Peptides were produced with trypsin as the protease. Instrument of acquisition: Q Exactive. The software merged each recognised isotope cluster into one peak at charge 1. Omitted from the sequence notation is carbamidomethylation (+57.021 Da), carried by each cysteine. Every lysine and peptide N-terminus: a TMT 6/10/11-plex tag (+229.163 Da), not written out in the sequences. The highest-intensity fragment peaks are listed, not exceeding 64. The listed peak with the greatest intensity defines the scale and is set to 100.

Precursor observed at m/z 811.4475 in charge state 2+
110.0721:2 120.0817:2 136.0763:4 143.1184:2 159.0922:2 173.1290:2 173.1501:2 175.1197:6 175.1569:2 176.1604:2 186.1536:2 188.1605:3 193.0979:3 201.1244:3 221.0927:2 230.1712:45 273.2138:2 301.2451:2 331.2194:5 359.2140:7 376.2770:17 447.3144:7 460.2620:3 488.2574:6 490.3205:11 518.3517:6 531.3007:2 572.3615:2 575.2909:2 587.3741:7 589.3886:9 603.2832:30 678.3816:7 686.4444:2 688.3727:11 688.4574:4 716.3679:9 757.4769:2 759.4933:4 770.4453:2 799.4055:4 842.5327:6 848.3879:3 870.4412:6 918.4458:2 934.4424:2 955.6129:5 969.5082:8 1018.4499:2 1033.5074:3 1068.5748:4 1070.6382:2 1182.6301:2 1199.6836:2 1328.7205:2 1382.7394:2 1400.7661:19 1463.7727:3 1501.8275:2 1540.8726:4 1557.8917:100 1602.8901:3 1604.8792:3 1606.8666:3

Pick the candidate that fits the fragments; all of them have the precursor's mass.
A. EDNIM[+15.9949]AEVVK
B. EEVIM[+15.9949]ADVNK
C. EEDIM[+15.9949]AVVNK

Chosen: C (EEDIM[+15.9949]AVVNK).

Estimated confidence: confident, 99%
What each peak is: 230.1712 cleaved tag, 331.2194 a1, 359.2140 b1, 376.2770 y1, 460.2620 a2, 488.2574 b2, 490.3205 y2, 572.3615 y3-17, 575.2909 a3, 589.3886 y3, 603.2832 b3, 688.3727 a4, 688.4574 y4, 716.3679 b4, 759.4933 y5, 799.4055 b5-64, 842.5327 y6-64, 870.4412 b6-64, 934.4424 b6, 955.6129 y7-64, 969.5082 b7-64, 1033.5074 b7, 1068.5748 b8-64, 1070.6382 y8-64, 1182.6301 b9-64, 1199.6836 y9-64